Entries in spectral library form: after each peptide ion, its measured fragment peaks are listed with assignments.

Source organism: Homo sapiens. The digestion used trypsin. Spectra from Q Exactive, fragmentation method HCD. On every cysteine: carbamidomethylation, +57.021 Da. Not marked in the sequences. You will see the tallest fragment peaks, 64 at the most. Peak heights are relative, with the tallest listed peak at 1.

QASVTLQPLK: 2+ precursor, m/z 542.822
101.071 0.34 "a1"
110.071 0.38
112.087 0.06
120.081 0.22
127.086 0.09
129.102 0.36 "y1-H2O"
130.086 0.16 "y1-NH3"
136.076 0.16
137.117 0.04
141.102 0.11
147.112 0.46 "y1"
154.097 0.27
155.081 0.51
155.117 0.05
158.092 0.05
159.092 0.05
159.112 0.25 "SV-CO internal"
169.133 0.04
172.108 0.35 "a2"
173.128 0.17 "VT-CO internal"
175.118 0.26
182.092 0.23 "b2-H2O"
183.076 0.18 "b2-NH3"
183.149 0.16 "PL-CO internal"
187.107 0.14 "SV internal"
187.144 0.31 "TL-CO internal"
195.088 0.05
197.128 0.06 "TL-H2O internal"
200.103 0.20 "b2"
200.139 0.14
201.123 0.08 "VT internal"
211.144 0.13 "PL internal"
215.138 0.14 "TL internal"
228.134 0.12
242.149 0.10 "LQ internal"
254.149 0.11
260.196 0.14 "y2"
269.123 0.13 "b3-H2O"
270.144 0.10 "SVT-H2O internal"
288.155 0.06 "SVT internal"
323.169 0.11
329.185 0.05
341.180 0.06
349.206 0.10
357.248 1.00 "y3"
407.224 0.05
420.243 0.10
451.231 0.09
452.220 0.11
467.297 0.12 "y4-H2O"
468.280 0.18 "y4-NH3"
469.232 0.04
470.306 0.13
492.766 0.04
510.267 0.10
533.809 0.17 "precursor-H2O++"
582.323 0.05 "b6-H2O"
598.389 0.13 "y5"
600.385 0.06
644.350 0.05
699.436 0.40 "y6"
710.381 0.22 "b7-H2O"
713.387 0.10
885.535 0.15 "y8"
Chance of being right: 0.99

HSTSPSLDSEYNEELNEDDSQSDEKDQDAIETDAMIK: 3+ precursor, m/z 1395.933
110.072 1.00 "H immonium"
129.102 0.26 "y1-H2O"
130.086 0.22 "y1-NH3"
147.113 0.40 "y1"
179.093 0.08
197.103 0.07 "a2"
207.087 0.17 "b2-H2O"
225.098 0.80 "b2"
246.100 0.10
260.197 0.34 "y2"
288.117 0.06 "TDA internal"
308.133 0.06 "b3-H2O"
328.113 0.06
377.154 0.09
391.237 0.23 "y3"
395.167 0.24 "b4-H2O"
413.180 0.26 "b4"
462.274 0.57 "y4"
577.296 0.08 "y5"
597.259 0.06 "b6"
678.347 0.27 "y6"
710.343 0.21 "b7"
724.302 0.08 "b13++"
804.383 0.06
807.384 0.30 "y7"
808.373 0.06
825.374 0.27 "b8"
920.472 0.09 "y8"
991.504 0.29 "y9"
1012.449 0.10 "y18++"
1012.955 0.17 "y18++ M+1"
1041.438 0.09 "b10"
1061.449 0.23 "y19-NH3++"
1106.540 0.10 "y10"
1318.553 0.07 "b12"
1338.637 0.10
1339.650 0.17
1349.611 0.20 "y12"
1350.590 0.09
1384.234 0.11
1390.237 0.16 "precursor-NH3+++"
1576.625 0.08 "b14"
1598.105 0.09 "b28++"
1690.688 0.08
1887.764 0.08
Chance of being right: 0.99

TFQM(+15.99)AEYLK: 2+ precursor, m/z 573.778
101.071 0.39 "Q immonium"
102.055 0.08 "E immonium"
110.071 0.11
120.081 0.66 "F immonium"
129.102 0.31 "y1-H2O"
130.086 0.17 "y1-NH3"
136.075 0.36 "Y immonium"
137.103 0.12
137.116 0.24
147.114 0.35 "y1"
149.116 0.27
155.127 0.19
157.133 0.08
158.094 0.07
159.091 0.06
165.102 0.07
171.076 0.03
173.128 0.08
175.119 0.18
176.106 0.07
177.102 0.10
182.081 0.08
183.149 0.10
185.127 0.09
187.144 0.07
189.162 0.03
194.137 0.33
195.076 0.06
201.087 0.09
201.123 0.06
211.143 0.06
212.139 0.09
214.118 0.07
221.128 1.00 "a2"
249.122 0.11 "b2"
259.073 0.04
260.196 0.11 "y2"
266.156 0.09
276.133 0.03
284.167 0.11
311.174 0.04
330.111 0.07 "M(+15.99)AE-H2O internal"
348.121 0.04 "M(+15.99)AE internal"
358.210 0.03
364.150 0.06 "AEY internal"
423.259 0.10 "y3"
431.238 0.09
440.713 0.07 "y7-H2O++"
459.153 0.07
487.254 0.03
501.253 0.04
552.302 0.04 "y4"
623.341 0.13 "y5"
641.373 0.18
706.371 0.09 "y6-CH4SO"
770.375 0.08 "y6"
817.406 0.15
834.428 0.08 "y7-CH4SO"
846.396 0.04
854.479 0.11
866.510 0.13
881.399 0.10 "y7-NH3"
898.431 0.08 "y7"
953.544 0.07
Chance of being right: 0.99

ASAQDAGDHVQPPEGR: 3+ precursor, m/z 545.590
101.071 0.26 "Q immonium"
102.055 0.27 "E immonium"
110.072 0.71 "H immonium"
113.071 0.12
115.021 0.08
115.087 0.08
120.081 0.09
129.066 0.07 "AG internal"
129.102 0.62
131.081 0.44 "a2"
136.076 0.13
137.116 0.42
141.066 0.21 "b2-H2O"
155.127 0.08
159.076 0.35 "b2"
160.043 0.12
167.081 0.10
171.076 0.08
175.119 0.20 "y1"
183.076 0.09
185.127 0.15
195.113 0.20 "PP internal"
197.128 0.13
200.103 0.14 "AQ internal"
212.102 0.19 "b3-H2O"
212.137 0.09
215.138 0.15
226.118 0.12 "QP internal"
227.102 0.07 "PE internal"
232.140 0.24 "y2"
237.124 0.09
244.091 0.08 "QD internal"
247.140 0.07
257.140 0.06
310.114 0.06 "GDH internal"
311.205 0.06
315.129 0.06 "AQD internal"
381.147 0.06
458.237 0.12 "y4"
460.242 0.10 "y8++"
495.260 0.06
496.177 0.09
538.259 0.09 "y5-NH3"
555.288 1.00 "y5"
567.244 0.06
581.783 0.14 "y11++"
595.241 0.06
607.212 0.09
608.287 0.06
639.297 0.23 "y12++"
656.367 0.07
665.334 0.08 "y6-H2O"
666.316 0.12 "y6-NH3"
683.345 0.36 "y6"
694.321 0.06 "y13-H2O++"
694.813 0.13 "y13-NH3++"
695.306 0.06
706.277 0.07
723.306 0.13
782.414 0.20 "y7"
804.440 0.08
834.331 0.07
881.486 0.11
919.467 0.07 "y8"
Chance of being right: 0.99